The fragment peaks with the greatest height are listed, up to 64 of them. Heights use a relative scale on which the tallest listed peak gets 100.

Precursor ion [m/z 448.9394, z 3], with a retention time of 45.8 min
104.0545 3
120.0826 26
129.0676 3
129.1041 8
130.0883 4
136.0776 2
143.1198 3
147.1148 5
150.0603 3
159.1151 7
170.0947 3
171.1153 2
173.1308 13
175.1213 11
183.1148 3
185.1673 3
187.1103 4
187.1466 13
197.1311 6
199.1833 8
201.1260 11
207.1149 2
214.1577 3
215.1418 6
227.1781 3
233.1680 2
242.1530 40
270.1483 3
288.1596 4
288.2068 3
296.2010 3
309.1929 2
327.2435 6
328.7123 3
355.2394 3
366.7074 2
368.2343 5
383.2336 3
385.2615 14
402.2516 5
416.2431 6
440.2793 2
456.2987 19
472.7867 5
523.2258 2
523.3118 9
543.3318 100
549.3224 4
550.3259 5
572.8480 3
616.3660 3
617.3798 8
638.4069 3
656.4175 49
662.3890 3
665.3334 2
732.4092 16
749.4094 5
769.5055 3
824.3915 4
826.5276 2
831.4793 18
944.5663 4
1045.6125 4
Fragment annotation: 175.1213 y1 +R, 617.3798 y5, 309.1929 y5^2+, 732.4092 y6 +D, 366.7074 y6^2+, 831.4793 y7 +V, 416.2431 y7^2+, 944.5663 y8 +I, 472.7867 y8^2+, 1045.6125 y9 +T, 523.3118 y9^2+, 572.8480 y10^2+ +V, 616.3660 y11^2+ +S, 201.1260 b2 +LS, 183.1148 b2-18, 383.2336 b4-18, 173.1308 a2, 270.1483 int. SVT-18, 288.1596 int. SVT
Potential peptides:
1. LSVTIVDSLNKR	99%
PTMs: none | Molecular formula: C58H105N17O19 | Calculated monoisotopic mass: 1343.7773 Da | Matched intensity: 24% | Order not shown by the fragments: S8-K11
Probably co-isolated: AGLLSAPLR (2+), giving 129.0676 b2, 242.1530 b3, 288.2068 y2, 355.2394 b4, 385.2615 y3, 456.2987 y4, 543.3318 y5, 656.4175 y6, 769.5055 y7, 826.5276 y8

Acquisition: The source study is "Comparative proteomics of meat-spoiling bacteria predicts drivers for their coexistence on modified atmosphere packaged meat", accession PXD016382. Recorded for this sample: material: bacterial cells; medium: meat simulation medium; time: exponential growth phase. Protease for the digest: trypsin. Setup: Q Exactive HF-X, HCD.